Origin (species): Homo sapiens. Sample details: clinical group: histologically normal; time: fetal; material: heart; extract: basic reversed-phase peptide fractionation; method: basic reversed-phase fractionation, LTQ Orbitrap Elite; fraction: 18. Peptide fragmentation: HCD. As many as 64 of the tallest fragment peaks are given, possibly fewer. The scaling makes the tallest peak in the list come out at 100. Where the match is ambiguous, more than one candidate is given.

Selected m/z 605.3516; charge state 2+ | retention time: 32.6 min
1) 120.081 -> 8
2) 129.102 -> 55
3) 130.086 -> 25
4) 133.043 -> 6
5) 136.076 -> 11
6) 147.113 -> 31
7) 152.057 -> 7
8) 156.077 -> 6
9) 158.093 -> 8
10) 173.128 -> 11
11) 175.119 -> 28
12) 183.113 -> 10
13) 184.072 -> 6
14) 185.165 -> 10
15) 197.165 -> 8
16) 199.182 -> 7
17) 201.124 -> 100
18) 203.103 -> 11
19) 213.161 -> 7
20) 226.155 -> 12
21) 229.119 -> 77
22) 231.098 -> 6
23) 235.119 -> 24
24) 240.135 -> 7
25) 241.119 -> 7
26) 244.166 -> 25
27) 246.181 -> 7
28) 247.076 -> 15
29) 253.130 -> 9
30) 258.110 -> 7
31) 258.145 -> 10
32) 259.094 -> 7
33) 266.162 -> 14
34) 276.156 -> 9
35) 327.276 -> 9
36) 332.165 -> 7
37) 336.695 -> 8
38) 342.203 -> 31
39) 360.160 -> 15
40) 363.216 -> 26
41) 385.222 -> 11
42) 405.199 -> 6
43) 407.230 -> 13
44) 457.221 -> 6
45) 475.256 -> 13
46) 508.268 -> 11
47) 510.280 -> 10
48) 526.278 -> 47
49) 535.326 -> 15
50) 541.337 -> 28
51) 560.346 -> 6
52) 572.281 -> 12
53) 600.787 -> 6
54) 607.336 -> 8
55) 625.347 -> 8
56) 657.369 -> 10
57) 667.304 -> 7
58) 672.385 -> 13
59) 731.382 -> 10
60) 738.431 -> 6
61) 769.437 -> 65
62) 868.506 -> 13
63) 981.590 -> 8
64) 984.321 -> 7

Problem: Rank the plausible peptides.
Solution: DIIVPHKYPK, probability 0.99

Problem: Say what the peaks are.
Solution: 129.10 [y1-H2O], 130.09 [y1-NH3], 136.08 [immonium Y], 147.11 [y1], 185.17 [internal IV-CO], 201.12 [a2], 213.16 [internal IV], 226.16 [y2-H2O], 229.12 [b2], 235.12 [internal PH], 244.17 [y2], 266.16 [internal HK], 336.70 [y5^2+], 342.20 [b3], 363.22 [internal PHK], 385.22 [y6^2+], 407.23 [y3], 526.28 [internal PHKY], 535.33 [y4], 657.37 [b6-H2O], 672.39 [y5], 769.44 [y6], 868.51 [y7], 981.59 [y8]